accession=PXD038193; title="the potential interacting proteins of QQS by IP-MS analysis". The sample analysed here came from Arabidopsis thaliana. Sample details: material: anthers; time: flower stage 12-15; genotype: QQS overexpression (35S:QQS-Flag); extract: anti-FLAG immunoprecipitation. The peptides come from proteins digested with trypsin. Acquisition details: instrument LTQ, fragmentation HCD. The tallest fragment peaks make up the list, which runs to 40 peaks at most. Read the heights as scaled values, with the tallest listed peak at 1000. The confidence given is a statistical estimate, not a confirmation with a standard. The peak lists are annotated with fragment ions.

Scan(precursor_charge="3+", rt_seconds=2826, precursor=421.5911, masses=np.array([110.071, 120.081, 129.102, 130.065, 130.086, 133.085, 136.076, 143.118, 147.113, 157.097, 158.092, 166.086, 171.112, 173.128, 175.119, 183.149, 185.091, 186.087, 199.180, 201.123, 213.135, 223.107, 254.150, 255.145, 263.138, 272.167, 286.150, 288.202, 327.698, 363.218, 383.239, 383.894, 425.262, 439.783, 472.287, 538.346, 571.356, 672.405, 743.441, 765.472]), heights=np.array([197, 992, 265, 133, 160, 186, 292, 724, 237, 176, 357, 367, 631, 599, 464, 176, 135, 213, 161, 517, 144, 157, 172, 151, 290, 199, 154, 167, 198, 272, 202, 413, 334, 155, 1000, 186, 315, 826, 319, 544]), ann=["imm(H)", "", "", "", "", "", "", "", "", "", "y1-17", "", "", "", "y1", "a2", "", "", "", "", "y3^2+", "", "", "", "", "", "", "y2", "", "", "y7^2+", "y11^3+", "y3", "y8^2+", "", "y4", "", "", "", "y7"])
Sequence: LPSSIGGLIHLR
Match probability: 0.99
Alternative assignments: none found
Mods: none; Formula: C57H99N17O15; Error: +0.6 ppm; Measured neutral mass: 1261.751 Da; Stretches of unproven order: P2-S4, G6-L8
Probable second peptide in the scan: VATVSLPR, charge 2, m/z 421.76; its peaks: b2 171.112, y4 472.287, y5 571.356, y6 672.405, y7 743.441